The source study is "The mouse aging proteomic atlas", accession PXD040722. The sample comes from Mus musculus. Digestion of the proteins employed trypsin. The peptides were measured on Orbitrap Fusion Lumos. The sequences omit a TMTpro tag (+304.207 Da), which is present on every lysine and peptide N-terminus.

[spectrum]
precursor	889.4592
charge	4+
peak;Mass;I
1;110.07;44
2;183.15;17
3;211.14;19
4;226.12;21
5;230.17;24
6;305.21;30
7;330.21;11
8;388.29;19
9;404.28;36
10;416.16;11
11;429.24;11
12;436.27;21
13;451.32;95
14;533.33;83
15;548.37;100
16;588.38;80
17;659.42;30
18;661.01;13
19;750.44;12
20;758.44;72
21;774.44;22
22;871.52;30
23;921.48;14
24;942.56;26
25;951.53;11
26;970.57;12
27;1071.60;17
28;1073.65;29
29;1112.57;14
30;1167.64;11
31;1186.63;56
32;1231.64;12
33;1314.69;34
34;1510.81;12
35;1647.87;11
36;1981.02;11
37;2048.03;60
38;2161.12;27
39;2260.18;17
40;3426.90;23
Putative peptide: VEPQLAEDQPVHGDLDLVM[+15.9949]NLM[+15.9949]DAHK
Est. probability: 99%
Modified residues: oxidation on M19 and oxidation on M22
Precursor error: +1.0 ppm
Intensity explained: 72%
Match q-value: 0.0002
Organism: Mus musculus
Neutral mass: 3553.808 Da
Peak assignments:
110.07 immonium H
226.12 internal PQ
305.21 intact tag
330.21 y3 2+
404.28 b1
451.32 y1
533.33 b2
588.38 y2
659.42 y3
758.44 b4
774.44 y4
871.52 b5
921.48 y5
942.56 b6
970.57 y6-CH4SO
1071.60 b7
1186.63 b8
1231.64 y8-CH4SO
1314.69 b9
1510.81 b11
1647.87 b12
1981.02 y15-CH4SO
2048.03 b16
2161.12 b17
2260.18 b18